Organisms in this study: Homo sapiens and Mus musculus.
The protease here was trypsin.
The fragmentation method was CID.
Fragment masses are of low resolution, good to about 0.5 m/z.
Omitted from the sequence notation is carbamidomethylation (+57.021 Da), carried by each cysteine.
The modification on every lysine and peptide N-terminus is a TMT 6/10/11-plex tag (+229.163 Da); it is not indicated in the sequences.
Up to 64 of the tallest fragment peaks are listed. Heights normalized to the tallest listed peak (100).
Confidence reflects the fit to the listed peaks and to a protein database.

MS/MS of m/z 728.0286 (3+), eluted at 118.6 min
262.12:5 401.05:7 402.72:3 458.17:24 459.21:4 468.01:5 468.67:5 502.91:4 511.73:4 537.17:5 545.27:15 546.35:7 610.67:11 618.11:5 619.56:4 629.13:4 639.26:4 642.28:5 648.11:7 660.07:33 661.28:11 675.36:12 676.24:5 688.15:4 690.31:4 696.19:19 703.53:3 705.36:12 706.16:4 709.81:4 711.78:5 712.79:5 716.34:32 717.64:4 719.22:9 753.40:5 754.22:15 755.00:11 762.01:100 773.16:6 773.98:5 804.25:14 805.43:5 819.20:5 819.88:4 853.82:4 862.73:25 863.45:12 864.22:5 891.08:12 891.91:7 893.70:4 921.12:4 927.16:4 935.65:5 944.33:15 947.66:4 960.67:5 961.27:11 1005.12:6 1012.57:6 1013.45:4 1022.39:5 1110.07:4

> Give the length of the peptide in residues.
Number of residues: 19.

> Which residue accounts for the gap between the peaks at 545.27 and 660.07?
The residue mass of aspartate (D) is 115.03, which matches the gap of 114.80.

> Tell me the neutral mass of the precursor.
In daltons, 2181.064, from (m/z − 1.00728) × 3.

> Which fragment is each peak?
{"y2": 262.12, "y4": 458.17, "y4 isotope": 459.21, "y10++": 537.17, "y5": 545.27, "b10-H2O++": 610.67, "b4": 618.11, "y6-H2O": 642.28, "y6": 660.07, "b12-H2O++": 696.19, "b12++ or b5": 705.36, "b13++": 762.01, "y7": 773.16, "b6": 804.25, "b6 isotope": 805.43, "b15++": 862.73, "y9": 944.33, "b17++": 961.27, "b8": 1022.39}

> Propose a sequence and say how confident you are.
GSMISVMSSEGNIDSPVSR
Assignment confidence: 99%

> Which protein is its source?
Neurofibromin (Nf1, Q04690, Mus musculus), residues 877 to 895.

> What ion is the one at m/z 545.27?
mz=545.27; ion=y5; description=the last 5 residues (SPVSR), charge 1+

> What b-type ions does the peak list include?
b4, b6, b8, b13, b15 and b17.